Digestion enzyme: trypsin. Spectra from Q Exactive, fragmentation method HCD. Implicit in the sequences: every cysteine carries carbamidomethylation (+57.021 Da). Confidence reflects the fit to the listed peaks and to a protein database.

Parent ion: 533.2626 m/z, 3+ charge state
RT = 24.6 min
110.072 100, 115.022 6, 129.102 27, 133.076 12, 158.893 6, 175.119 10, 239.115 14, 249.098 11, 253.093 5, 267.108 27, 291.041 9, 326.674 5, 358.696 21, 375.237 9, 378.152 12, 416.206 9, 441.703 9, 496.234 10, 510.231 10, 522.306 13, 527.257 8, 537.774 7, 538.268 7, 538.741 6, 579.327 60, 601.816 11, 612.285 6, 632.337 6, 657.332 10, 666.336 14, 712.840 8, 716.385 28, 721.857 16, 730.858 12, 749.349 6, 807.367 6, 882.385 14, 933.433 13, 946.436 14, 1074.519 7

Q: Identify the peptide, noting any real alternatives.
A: HEEKKDDHGFISR
Probability correct: 0.99
Competing matches: -

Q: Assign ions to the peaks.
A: imm H = 110.072, y5 = 579.327, y6 = 716.385, b2 = 267.108, y6 2+ = 358.696, y12-H2O 2+ = 721.857, y11 2+ = 666.336, y8 = 946.436, a2 = 239.115, b7 = 882.385, y4 = 522.306, y12 2+ = 730.858, y10 2+ = 601.816, b2-H2O = 249.098, b8 2+ = 510.231, y1 = 175.119, y11-H2O 2+ = 657.332, y3 = 375.237, y7 2+ = 416.206, b7 2+ = 441.703, prec-H2O 3+ = 527.257, y9 = 1074.519, y9 2+ = 537.774, b10 2+ = 612.285, b6-H2O = 749.349, b9 2+ = 538.741, int(DH) = 253.093, b5 2+ = 326.674

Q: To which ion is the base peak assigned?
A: m/z 110.072 is labelled imm H, which refers to the immonium ion of histidine.